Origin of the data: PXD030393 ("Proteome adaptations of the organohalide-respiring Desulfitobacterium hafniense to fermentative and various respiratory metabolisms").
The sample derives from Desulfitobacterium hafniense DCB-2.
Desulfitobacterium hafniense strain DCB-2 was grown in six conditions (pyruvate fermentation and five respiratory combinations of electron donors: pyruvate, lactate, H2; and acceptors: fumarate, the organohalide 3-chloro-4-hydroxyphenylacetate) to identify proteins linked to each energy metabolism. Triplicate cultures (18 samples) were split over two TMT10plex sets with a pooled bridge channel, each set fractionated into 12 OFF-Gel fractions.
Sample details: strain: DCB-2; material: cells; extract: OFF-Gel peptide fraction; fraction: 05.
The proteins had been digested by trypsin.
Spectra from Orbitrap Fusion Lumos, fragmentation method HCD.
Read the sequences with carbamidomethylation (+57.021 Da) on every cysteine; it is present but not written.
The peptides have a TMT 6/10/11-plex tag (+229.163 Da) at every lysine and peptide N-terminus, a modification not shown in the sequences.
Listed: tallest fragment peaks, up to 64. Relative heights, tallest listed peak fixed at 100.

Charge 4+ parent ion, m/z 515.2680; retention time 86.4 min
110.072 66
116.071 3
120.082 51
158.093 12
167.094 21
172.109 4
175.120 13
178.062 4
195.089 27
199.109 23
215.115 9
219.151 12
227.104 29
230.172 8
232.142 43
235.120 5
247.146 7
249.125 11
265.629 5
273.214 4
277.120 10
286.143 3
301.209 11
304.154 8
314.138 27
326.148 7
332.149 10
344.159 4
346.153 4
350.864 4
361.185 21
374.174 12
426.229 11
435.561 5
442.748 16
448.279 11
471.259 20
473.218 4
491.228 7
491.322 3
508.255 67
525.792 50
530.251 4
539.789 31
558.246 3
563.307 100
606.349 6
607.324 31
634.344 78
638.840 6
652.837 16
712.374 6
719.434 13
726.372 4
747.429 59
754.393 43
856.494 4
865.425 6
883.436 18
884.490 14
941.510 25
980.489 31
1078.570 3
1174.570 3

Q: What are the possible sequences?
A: AFDAIHGHPEFVFEGR
Estimated confidence: secure
Other possibilities: none

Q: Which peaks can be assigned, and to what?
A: 110.072 [immonium H] | 120.082 [immonium F] | 158.093 [y1-NH3] | 167.094 [int HG-CO] | 175.120 [y1] | 195.089 [int HG] | 199.109 [int PE-CO] | 215.115 [y2-NH3] | 219.151 [int FV-CO] | 227.104 [int PE] | 230.172 [intact tag] | 232.142 [y2] | 235.120 [int HP] | 247.146 [int FV] | 249.125 [int EF-CO] | 273.214 [a1] | 277.120 [int EF] | 301.209 [b1] | 332.149 [int HGH] | 344.159 [y3-NH3] | 361.185 [y3] | 374.174 [int PEF] | 435.561 [b10 3+] | 442.748 [b6 2+] | 448.279 [b2] | 471.259 [b7 2+] | 491.228 [y4-NH3] | 508.255 [y4] | 539.789 [b8 2+] | 563.307 [b3] | 606.349 [a4] | 607.324 [y5] | 634.344 [b4] | 652.837 [b10 2+] | 719.434 [a5] | 726.372 [b11 2+] | 747.429 [b5] | 754.393 [y6] | 856.494 [a6] | 865.425 [y7-H2O] | 883.436 [y7] | 884.490 [b6] | 941.510 [b7] | 980.489 [y8] | 1078.570 [b8] | 1174.570 [y10]

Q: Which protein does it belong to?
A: CRISPR-associated endonuclease Cas1 (cas1, Q24TT9), residues 167 to 182.